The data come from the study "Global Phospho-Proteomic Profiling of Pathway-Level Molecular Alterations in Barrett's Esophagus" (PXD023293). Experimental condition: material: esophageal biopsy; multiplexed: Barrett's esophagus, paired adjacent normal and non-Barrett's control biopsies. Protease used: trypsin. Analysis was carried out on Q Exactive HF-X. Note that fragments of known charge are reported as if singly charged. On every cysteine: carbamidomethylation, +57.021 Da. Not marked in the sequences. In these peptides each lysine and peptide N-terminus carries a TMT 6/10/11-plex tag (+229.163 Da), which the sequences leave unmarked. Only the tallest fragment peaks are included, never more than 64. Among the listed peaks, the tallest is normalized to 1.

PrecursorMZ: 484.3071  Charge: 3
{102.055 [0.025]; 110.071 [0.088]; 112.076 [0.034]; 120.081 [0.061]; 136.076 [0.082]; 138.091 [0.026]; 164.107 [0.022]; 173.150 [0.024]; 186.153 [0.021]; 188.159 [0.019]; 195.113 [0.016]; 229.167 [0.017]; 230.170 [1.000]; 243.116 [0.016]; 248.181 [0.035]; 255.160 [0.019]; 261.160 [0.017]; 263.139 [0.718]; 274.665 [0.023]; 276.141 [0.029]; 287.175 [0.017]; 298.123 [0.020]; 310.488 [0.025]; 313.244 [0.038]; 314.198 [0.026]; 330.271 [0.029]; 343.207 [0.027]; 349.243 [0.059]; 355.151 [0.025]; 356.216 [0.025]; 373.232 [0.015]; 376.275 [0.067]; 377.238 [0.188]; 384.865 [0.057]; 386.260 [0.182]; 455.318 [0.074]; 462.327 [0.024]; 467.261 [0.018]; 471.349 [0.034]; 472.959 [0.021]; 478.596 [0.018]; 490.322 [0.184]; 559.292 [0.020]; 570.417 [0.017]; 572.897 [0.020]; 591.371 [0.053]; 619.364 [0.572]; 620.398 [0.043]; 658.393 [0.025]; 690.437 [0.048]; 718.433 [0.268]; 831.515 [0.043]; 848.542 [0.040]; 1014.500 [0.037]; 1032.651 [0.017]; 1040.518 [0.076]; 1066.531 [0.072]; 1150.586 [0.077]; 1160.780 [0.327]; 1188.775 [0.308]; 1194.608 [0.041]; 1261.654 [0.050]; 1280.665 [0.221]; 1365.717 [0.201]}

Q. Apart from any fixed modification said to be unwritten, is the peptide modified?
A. None.

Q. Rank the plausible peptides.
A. FLEVIKPF (0.99)

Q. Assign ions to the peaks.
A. 263.139 is y2, 620.398 is y3, 377.238 is b1, 490.322 is b2, 619.364 is b3, 718.433 is b4, 831.515 is b5, 1188.775 is b6, 349.243 is a1, 462.327 is a2, 591.371 is a3, 690.437 is a4, 1160.780 is a6, 455.318 is int(KP), 471.349 is int(IK), 570.417 is int(VIK), 102.055 is imm(E), 120.081 is imm(F), 230.170 is intact tag

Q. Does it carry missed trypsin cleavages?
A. Missed sites: 0.

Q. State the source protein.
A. Protein transport protein Sec61 subunit alpha isoform 2 (SEC61A2, Q9H9S3), residues 5 to 12; number of other genes with the same peptide: 1.

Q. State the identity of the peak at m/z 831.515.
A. The ion b5 gives the peak at m/z 831.515; it corresponds to the first 5 residues (FLEVI), charge 1+.